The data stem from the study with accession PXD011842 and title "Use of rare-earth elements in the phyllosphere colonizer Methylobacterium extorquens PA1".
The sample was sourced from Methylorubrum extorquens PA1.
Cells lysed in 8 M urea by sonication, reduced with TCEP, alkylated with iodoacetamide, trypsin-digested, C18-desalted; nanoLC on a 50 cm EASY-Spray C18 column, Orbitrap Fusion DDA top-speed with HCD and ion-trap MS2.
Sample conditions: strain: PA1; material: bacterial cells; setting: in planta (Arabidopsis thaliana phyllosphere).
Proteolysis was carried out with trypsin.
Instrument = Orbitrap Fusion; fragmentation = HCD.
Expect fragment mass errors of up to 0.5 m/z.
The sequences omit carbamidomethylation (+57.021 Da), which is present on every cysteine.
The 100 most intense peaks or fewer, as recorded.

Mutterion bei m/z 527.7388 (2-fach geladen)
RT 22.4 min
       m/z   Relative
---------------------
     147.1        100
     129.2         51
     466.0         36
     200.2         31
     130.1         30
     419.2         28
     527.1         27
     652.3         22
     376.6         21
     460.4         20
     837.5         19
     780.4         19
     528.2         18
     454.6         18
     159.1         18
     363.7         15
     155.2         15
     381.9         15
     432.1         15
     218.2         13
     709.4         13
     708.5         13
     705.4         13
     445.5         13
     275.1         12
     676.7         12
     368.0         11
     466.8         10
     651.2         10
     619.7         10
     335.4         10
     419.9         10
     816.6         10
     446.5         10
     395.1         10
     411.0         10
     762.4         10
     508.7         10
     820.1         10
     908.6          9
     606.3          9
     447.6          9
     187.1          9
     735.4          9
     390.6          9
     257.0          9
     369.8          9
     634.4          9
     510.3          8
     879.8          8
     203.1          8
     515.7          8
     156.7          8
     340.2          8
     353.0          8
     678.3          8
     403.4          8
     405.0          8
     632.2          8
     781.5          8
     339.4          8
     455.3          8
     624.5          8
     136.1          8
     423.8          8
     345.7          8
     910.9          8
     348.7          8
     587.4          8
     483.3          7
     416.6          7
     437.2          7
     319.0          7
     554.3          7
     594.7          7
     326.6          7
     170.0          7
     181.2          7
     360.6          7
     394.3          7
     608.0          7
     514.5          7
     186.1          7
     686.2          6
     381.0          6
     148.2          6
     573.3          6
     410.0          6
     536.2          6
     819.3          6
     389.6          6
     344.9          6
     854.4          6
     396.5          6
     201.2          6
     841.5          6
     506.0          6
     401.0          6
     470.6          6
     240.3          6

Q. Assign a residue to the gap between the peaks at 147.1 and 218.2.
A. The distance between the peaks is 71.1, which fits the residue mass of alanine (A), 71.0.

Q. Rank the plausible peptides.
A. AGHEAWQGAGA, 99%

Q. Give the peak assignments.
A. [(129.2, "b2"), (147.1, "y2"), (159.1, "immonium W"), (200.2, "y3-H2O"), (218.2, "y3"), (275.1, "y4"), (395.1, "b4"), (634.4, "b6-H2O"), (652.3, "b6"), (762.4, "b7-H2O"), (780.4, "b7"), (781.5, "b7 isotope"), (819.3, "b8-H2O"), (837.5, "b8")]